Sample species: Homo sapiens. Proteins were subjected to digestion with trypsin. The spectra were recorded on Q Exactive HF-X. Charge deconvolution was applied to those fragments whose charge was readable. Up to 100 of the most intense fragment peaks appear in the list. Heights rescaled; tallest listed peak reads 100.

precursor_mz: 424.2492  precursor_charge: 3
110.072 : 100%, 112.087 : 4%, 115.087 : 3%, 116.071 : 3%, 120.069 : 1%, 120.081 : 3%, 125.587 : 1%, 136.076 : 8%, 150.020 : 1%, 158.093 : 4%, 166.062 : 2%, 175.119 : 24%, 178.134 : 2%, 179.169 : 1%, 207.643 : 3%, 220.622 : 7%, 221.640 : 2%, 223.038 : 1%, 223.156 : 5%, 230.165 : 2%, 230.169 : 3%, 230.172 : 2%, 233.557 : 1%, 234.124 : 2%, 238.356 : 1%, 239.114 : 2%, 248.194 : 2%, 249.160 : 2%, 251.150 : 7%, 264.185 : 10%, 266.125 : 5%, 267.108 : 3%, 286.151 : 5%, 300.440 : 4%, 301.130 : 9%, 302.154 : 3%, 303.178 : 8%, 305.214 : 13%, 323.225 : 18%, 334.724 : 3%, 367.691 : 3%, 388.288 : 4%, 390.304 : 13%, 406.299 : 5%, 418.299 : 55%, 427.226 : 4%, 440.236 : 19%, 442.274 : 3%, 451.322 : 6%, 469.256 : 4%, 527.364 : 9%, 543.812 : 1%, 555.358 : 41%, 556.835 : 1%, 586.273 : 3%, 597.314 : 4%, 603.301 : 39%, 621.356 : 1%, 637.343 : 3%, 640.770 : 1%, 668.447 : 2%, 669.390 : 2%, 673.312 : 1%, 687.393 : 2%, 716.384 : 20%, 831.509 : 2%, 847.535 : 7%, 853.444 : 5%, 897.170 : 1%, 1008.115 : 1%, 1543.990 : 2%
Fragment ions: imm. H at 110.072 | b1 at 418.299 | b2 at 555.358 | y4 at 603.301 | y1 at 175.119 | y5 at 716.384 | y3 at 440.236 | whole tag at 305.214 | a1 at 390.304 | a2 at 527.364 | YH internal at 301.130 | imm. Y at 136.076 | y2 at 303.178 | y3++ at 220.622 | HI internal at 251.150 | HQ internal at 266.125 | y2-NH3 at 286.151 | HI-CO internal at 223.156 | y6 at 853.444 | y1-NH3 at 158.093 | y6++ at 427.226 | imm. R-NH3 at 112.087 | y4-NH3 at 586.273 | y4++ at 302.154 | b3++ at 334.724 | b4 at 831.509 | b3 at 668.447
Proposed sequence: [TMTpro]-LHIYHQR (confidence 99%)
Mods: a TMTpro tag on the N-terminus | Formula: C52[13C]7H92N16[15N]2O13 | Mass error: -0.7 ppm | Share of listed intensity explained: 76% | Backbone bonds with an ion: 6 of 6 | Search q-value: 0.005 | Protein match: Prolow-density lipoprotein receptor-related protein 1 (LRP1, Q07954) | Organism: Homo sapiens | Measured neutral mass: 1269.726 Da | Cleavage: one end was not made by the enzyme | Order taken from the database: none